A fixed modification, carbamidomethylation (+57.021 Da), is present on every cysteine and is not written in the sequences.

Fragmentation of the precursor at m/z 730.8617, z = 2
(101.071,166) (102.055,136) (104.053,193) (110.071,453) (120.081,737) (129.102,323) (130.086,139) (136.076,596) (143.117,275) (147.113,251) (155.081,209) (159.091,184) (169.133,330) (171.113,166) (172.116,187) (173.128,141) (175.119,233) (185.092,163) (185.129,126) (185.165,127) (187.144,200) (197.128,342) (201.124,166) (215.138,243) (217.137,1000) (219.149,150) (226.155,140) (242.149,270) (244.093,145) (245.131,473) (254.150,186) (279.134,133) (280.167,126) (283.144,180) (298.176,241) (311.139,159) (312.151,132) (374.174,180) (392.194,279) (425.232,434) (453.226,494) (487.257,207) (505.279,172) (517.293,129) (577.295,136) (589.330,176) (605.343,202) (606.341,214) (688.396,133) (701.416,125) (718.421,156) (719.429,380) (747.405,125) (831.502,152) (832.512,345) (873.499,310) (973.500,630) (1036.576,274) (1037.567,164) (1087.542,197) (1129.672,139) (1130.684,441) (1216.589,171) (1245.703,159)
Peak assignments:
y1 147.113
y4 392.194
y5 505.279
y7 747.405
y9 973.500
y9²⁺ 487.257
y10 1087.542
y11 1216.589
b2 245.131
b3 374.174
y1-H2O 129.102
y1-NH3 130.086
a2 217.137
imm(E) 102.055
imm(M) 104.053
Assignment: MLENPEELIGGMK (secure)
Modified residues: none | Precursor mass error: +2.6 ppm | Intensity explained: 28% | Backbone bonds with an ion: 7 of 12 | Residues the ladder does not order: M1-L2, P5-E6, E7-L8, G10-M12

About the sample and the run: The study compares short-read, long-read and hybrid metagenomic assemblies for gene and protein prediction. For one human fecal sample from a healthy volunteer, metatranscriptomic and metaproteomic data were used to check the metagenome-based protein predictions. The single metaproteomic run is searched against the predicted protein databases. Experimental condition: organism: human gut metagenome; material: feces; clinical group: healthy; extract: protein fraction from sequential DNA/RNA/protein extraction, in-gel tryptic digest. Digestion was done with trypsin. Measurements were performed with Q Exactive HF as the instrument.